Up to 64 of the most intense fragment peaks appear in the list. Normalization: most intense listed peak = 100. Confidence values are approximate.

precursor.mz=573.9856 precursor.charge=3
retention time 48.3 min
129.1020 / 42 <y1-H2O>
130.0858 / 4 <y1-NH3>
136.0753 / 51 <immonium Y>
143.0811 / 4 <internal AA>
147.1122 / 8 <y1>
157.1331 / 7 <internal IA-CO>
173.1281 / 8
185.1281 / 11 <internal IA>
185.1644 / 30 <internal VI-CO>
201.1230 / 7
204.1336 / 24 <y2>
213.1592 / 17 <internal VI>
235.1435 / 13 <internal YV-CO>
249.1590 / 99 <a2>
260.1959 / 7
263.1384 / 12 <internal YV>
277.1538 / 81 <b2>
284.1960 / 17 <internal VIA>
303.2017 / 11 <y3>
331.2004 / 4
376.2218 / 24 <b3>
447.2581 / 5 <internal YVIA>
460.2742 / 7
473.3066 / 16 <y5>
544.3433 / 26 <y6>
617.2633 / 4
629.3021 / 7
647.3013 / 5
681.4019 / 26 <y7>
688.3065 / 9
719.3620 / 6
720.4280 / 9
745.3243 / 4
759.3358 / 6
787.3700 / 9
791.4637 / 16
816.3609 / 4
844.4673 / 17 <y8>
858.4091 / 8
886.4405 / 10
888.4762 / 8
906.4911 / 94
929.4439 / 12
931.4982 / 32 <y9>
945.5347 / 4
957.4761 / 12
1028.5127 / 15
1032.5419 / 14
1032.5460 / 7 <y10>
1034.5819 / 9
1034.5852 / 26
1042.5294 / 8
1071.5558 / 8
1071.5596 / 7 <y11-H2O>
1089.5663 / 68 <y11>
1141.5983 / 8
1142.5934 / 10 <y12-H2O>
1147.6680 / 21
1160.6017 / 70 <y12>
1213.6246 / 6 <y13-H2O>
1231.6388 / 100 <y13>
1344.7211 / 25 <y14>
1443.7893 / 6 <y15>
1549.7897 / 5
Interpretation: IYVIAAGTSYHAGLVGK
ID confidence: secure, 99%
PTMs: none | Monoisotopic mass: 1718.9356 Da | Share of listed intensity explained: 70% | Bond coverage: 14 of 16 | Precursor neutral mass: 1718.935 Da | Order taken from the database: I1-Y2, G13-L14

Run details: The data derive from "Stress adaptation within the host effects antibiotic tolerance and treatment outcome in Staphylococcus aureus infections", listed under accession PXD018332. Sample source (organism): Staphylococcus aureus. The study asks how host-mediated stress (acidic pH, neutrophils, murine abscesses) and antibiotic treatment promote antibiotic-tolerant persisters in Staphylococcus aureus. Proteomics of insoluble protein fractions was used to link protein aggregation with dormancy and regrowth. Sample conditions: extract: insoluble protein fraction, trypsin digest. Digestion was done with trypsin. Instrument of acquisition: Q Exactive.